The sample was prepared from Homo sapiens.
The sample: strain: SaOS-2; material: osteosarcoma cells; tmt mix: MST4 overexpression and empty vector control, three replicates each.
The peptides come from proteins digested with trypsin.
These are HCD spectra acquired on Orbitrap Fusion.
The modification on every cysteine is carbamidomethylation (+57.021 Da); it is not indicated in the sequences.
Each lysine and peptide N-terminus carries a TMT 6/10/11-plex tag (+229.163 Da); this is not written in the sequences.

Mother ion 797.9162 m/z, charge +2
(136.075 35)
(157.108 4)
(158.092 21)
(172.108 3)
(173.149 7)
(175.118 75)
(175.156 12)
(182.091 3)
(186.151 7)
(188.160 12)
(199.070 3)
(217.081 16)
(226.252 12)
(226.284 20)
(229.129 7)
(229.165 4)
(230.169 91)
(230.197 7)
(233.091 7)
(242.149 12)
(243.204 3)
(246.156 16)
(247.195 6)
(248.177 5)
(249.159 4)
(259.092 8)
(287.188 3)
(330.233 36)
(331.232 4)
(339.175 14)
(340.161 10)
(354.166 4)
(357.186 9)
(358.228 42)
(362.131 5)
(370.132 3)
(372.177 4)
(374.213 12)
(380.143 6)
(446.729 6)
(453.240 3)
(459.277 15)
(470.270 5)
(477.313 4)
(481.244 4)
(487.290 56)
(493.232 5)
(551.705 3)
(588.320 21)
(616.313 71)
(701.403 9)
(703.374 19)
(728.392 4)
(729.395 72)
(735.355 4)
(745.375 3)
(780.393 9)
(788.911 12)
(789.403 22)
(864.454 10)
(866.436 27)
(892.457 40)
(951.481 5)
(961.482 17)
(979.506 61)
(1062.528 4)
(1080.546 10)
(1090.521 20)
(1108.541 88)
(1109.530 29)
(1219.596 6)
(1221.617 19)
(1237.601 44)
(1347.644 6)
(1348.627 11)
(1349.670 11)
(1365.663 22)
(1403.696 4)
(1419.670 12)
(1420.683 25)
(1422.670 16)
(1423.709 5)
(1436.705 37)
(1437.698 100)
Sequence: QEELYSELQAR
Confidence: very high, 99%
PTMs: only the fixed ones | Chemical formula: C66[13C]4H112N17[15N]O24 | Precursor error: -1.4 ppm | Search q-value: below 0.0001 | Protein: Plectin (PLEC, Q15149) | Protein's organism: Homo sapiens | Stretches of unproven order: S6-E7
Fragment matches:
m/z 136.075: immonium Y
m/z 157.108: y(1)-H2O
m/z 158.092: y(1)-NH3
m/z 175.118: y(1)
m/z 199.070: int. SE-H2O
m/z 217.081: int. SE
m/z 229.129: y(2)-NH3
m/z 230.169: cleaved tag
m/z 242.149: int. LQ
m/z 246.156: y(2)
m/z 259.092: int. EE
m/z 330.233: a(1)
m/z 354.166: int. EEL-H2O
m/z 357.186: y(3)-NH3
m/z 358.228: b(1)
m/z 362.131: int. YSE-H2O
m/z 372.177: int. EEL
m/z 374.213: y(3)
m/z 380.143: int. YSE
m/z 459.277: a(2)
m/z 470.270: y(4)-NH3
m/z 588.320: a(3)
m/z 616.313: b(3)
m/z 701.403: a(4)
m/z 703.374: y(6)
m/z 729.395: b(4)
m/z 788.911: parent-H2O(2+)
m/z 789.403: parent-NH3(2+)
m/z 866.436: y(7)
m/z 892.457: b(5)
m/z 961.482: b(6)-H2O
m/z 1090.521: b(7)-H2O
m/z 1108.541: b(7)
m/z 1219.596: y(10)-H2O
m/z 1221.617: b(8)
m/z 1237.601: y(10)
m/z 1349.670: b(9)
m/z 1403.696: b(10)-NH3